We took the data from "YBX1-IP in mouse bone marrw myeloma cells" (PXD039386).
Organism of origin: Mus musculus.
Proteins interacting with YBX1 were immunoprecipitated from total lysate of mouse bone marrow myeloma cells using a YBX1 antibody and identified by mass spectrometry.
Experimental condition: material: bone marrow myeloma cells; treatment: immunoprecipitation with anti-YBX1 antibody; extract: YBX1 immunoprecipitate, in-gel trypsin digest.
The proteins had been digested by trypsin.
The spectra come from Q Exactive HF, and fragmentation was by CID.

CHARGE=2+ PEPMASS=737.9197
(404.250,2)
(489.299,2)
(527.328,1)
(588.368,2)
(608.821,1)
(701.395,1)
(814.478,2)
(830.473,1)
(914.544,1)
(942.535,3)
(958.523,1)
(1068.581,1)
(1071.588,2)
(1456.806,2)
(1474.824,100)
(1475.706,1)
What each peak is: 404.250 -> y4; 527.328 -> b4; 701.395 -> b6; 814.478 -> b7; 914.544 -> a8; 942.535 -> b8; 1071.588 -> b9; 1474.824 -> precursor
ID: (cam)-RLTVSSLQESGLK 0.30
Observed mass: 1473.825 Da